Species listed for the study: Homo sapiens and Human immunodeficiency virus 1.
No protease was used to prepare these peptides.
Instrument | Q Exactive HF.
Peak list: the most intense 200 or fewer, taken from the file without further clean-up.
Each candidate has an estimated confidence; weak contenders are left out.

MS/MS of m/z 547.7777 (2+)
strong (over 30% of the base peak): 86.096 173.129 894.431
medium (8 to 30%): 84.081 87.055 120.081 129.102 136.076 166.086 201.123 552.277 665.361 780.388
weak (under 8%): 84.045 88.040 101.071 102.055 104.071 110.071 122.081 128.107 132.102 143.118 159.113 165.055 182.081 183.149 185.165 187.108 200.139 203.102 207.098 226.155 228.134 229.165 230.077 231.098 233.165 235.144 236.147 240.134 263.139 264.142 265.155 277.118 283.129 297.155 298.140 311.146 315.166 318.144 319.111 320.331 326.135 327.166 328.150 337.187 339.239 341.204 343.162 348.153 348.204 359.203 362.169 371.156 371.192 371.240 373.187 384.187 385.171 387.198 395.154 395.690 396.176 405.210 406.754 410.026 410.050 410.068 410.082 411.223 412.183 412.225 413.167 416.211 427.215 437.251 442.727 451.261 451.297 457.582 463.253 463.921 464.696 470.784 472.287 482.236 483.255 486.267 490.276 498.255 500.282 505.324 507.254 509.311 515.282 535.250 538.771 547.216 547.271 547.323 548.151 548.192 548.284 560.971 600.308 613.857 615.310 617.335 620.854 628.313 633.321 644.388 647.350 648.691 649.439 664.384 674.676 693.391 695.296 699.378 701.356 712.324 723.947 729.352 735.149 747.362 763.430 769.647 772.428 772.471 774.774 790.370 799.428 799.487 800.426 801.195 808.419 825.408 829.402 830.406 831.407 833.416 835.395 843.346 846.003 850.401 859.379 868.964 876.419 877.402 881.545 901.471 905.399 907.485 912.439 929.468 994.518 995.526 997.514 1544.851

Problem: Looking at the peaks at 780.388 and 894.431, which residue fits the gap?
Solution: That is a gap of 114.043, so it matches asparagine (N) (residue mass 114.043).

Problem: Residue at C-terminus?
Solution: The residue is phenylalanine (F).

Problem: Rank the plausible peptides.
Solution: SLNDIRTEF
Estimated confidence: 0.99

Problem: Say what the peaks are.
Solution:
y_1 166.086
y_3 396.176
y_4 552.277
y_5 665.361
y_6 780.388
y_7 894.431
b_2 201.123
b_3 315.166
b_6 699.378
b_8 929.468
y_2-H2O 277.118
y_4-NH3 535.250
y_5-H2O 647.350
y_7-H2O 876.419
y_7-NH3 877.402
b_3-H2O 297.155
b_3-NH3 298.140
b_4-H2O 412.183
b_4-NH3 413.167
b_8-NH3 912.439
a_2 173.129
a_8 901.471
parent-H2O 2+ 538.771
internal-LN-CO 200.139
internal-TE-CO 203.102
internal-LN 228.134
internal-ND 230.077
internal-TE 231.098
internal-LND 343.162
internal-IRT 371.240
internal-RTE 387.198
internal-DIRT 486.267
internal-IRTE 500.282
Imm-E-H2O 84.045
Imm-L/I 86.096
Imm-N 87.055
Imm-D 88.040
Imm-E 102.055
Imm-F 120.081

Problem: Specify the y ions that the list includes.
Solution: y1, y3, y4, y5, y6 and y7.

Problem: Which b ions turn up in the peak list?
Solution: b2, b3, b6 and b8.